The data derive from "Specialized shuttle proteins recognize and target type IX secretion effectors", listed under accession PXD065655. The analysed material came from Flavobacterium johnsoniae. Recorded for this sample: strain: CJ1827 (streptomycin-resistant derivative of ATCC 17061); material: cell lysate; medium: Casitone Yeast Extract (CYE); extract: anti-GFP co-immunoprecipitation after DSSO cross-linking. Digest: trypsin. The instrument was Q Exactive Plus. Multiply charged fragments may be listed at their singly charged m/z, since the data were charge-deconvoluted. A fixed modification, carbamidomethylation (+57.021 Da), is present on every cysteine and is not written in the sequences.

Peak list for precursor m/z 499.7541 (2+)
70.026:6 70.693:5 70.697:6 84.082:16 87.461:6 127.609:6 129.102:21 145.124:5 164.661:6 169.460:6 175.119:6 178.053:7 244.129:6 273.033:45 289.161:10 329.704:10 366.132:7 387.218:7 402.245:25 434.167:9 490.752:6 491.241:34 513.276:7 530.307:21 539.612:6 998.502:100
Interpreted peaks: {"84.08": "immonium K-NH3", "175.12": "y1+", "289.16": "y2+", "329.70": "y5++", "387.22": "y6++", "402.25": "y3+", "490.75": "precursor-H2O++", "491.24": "precursor-NH3++", "513.28": "y4-NH3+", "530.31": "y4+", "998.50": "precursor+"}
Putative IDs:
1) [Gln->pyro-Glu]-QNDKQLNR: 0.99
Modifications: cyclisation to pyroglutamate on the N-terminus; Chemical formula: C40H67N15O15; Theoretical neutral mass: 997.4941 Da; Precursor mass error: -0.5 ppm; Matched intensity: 62%; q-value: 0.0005; Residues the ladder does not order: Q1-N2